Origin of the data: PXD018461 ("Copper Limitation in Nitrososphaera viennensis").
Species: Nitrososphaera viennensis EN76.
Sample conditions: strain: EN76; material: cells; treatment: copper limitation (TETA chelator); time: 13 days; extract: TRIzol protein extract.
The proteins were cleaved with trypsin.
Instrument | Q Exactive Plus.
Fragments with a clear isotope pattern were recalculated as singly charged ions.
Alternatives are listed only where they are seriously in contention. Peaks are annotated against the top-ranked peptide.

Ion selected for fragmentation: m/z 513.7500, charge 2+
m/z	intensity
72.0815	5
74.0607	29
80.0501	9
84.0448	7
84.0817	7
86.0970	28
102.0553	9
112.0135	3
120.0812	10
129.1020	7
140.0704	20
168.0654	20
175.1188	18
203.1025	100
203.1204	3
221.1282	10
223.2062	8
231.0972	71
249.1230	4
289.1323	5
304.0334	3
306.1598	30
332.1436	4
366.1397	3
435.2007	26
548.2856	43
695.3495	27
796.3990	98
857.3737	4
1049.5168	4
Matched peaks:
m/z 203.10: a2
m/z 796.40: y6
m/z 231.10: b2
m/z 548.29: y4
m/z 306.16: y2
m/z 74.06: a1
m/z 86.10: Imm-L/I
m/z 695.35: y5
m/z 435.20: y3
m/z 175.12: y1
m/z 120.08: Imm-F
m/z 221.13: internal-TF-28
m/z 102.06: Imm-E
m/z 84.04: Imm-E-18
m/z 289.13: y2-17
m/z 249.12: internal-TF
m/z 332.14: b3
Peptide: TETFIEMR (confident, 99%)
Theoretical neutral mass: 1025.4852 Da
Protein's organism: Nitrososphaera viennensis
Observed mass: 1025.485 Da
Stretches of unproven order: T1-E2